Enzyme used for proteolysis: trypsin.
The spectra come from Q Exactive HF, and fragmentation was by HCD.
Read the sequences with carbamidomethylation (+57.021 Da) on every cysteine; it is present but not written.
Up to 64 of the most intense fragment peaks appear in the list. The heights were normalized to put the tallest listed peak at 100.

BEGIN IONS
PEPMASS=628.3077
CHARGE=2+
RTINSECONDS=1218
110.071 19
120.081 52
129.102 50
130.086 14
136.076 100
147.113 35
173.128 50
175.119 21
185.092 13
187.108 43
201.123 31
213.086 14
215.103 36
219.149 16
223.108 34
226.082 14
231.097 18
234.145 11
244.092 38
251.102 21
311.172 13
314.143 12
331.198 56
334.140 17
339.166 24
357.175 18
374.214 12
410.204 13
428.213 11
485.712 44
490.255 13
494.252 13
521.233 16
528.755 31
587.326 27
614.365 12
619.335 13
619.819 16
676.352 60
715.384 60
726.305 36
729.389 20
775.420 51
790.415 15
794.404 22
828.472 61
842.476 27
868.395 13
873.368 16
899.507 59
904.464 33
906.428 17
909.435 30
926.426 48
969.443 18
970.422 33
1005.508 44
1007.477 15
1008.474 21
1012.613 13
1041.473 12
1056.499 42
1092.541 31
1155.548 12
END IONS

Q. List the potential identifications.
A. YSTEVSVDEVK [99%]

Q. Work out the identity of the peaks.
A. 129.10 (y1-H2O+), 130.09 (y1-NH3+), 136.08 (imm(Y)), 147.11 (y1+), 223.11 (a2+), 251.10 (b2+), 334.14 (b3-H2O+), 490.26 (y4+), 494.25 (y9-H2O++), 676.35 (y6+), 775.42 (y7+), 904.46 (y8+), 1005.51 (y9+), 1092.54 (y10+)

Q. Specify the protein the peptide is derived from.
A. glutamate dehydrogenase [NAD(P)(+)] (GDH, A0A411D317), residues 136 to 146 (shared; other genes: 2).

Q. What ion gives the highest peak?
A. The peak at m/z 136.076 comes from imm(Y), that is, the immonium ion of tyrosine.

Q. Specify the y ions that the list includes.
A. y1, y4, y6, y7, y8, y9 and y10.